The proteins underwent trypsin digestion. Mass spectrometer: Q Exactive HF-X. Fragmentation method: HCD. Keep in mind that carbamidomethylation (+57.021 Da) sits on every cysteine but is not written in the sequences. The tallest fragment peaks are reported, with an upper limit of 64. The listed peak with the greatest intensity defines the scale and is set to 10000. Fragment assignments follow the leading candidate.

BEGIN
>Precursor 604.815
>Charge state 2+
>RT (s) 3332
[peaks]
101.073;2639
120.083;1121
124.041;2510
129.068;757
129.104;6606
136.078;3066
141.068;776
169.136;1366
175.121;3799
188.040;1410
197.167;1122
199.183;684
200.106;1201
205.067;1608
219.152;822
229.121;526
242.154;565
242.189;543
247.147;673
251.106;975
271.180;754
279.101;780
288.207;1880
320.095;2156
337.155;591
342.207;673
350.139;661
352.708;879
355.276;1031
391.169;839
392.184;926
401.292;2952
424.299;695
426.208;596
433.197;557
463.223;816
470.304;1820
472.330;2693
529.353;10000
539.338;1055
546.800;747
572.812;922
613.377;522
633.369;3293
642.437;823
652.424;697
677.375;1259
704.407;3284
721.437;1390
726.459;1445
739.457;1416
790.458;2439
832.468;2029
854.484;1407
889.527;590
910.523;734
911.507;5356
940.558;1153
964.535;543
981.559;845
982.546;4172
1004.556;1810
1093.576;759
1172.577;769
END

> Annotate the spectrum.
- 141.068: b2-CH4SO
- 175.121: y1
- 205.067: b2
- 271.180: y2-NH3
- 288.207: y2
- 320.095: b3
- 401.292: y3
- 572.812: p-CH4SO^2+
- 613.377: y5-CH4SO
- 677.375: y5
- 726.459: y6-CH4SO
- 790.458: y6
- 889.527: y7
- 940.558: y8-CH4SO
- 1004.556: y8

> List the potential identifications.
GM(+15.99)DVLM(+15.99)ELIR [99%]

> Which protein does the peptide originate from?
Valine--tRNA ligase (valS, A0AAW9KDL0, Carnobacterium maltaromaticum), residues 725 to 734.

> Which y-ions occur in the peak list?
y1, y2, y3, y5, y6, y7 and y8.

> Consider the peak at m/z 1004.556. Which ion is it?
m/z 1004.556 is identified as y8, representing the last 8 residues (DVLMELIR), charge 1+.

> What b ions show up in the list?
b2 and b3.